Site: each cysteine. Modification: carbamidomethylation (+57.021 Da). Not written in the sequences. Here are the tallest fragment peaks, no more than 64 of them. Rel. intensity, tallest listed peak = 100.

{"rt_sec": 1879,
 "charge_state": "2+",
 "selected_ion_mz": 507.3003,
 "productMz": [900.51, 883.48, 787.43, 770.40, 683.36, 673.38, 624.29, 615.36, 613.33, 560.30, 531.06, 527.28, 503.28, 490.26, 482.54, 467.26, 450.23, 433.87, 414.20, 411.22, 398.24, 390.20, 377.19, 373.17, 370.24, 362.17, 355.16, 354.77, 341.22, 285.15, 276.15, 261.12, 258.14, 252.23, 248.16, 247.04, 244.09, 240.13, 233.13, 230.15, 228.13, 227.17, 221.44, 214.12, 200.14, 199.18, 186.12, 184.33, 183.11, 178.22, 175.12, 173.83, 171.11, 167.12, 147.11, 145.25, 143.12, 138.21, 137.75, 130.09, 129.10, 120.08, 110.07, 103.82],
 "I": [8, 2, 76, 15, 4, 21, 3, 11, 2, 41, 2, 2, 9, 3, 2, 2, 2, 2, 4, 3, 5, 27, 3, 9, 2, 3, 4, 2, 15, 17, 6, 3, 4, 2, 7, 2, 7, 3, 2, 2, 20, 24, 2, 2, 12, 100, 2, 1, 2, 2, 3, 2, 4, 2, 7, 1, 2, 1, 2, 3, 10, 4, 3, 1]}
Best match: LINLGINEK (99%)
Monoisotopic mass: 1012.5917 Da | Precursor error: -5.6 ppm | Explained intensity: 81% | Bond coverage: 8 of 8 | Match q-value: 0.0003 | Source protein: Aspartate racemase (Fjoh_2497, A5FH02) | Residues: 21-29 | Order not shown by the fragments: none
Peak labels: 129.10: y_1-H2O, 130.09: y_1-NH3, 143.12: int(LG-CO), 147.11: y_1, 171.11: int(LG), 199.18: a_2, 200.14: int(IN-CO), 227.17: b_2, 228.13: int(IN), 244.09: int(NE), 258.14: y_2-H2O, 276.15: y_2, 285.15: int(NLG), 341.22: b_3, 373.17: y_3-NH3, 390.20: y_3, 398.24: int(INLG), 414.20: int(GINE), 503.28: y_4, 560.30: y_5, 673.38: y_6, 770.40: y_7-NH3, 787.43: y_7, 883.48: y_8-NH3, 900.51: y_8

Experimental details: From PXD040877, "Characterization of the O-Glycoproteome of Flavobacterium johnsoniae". The specimen is from Flavobacterium johnsoniae UW101. Conditions of this sample: strain: UW101; material: soluble fraction; extract: SDS-PAGE gel bands, trypsin digest. Proteolysis was carried out with trypsin. Measured on Orbitrap Fusion Lumos.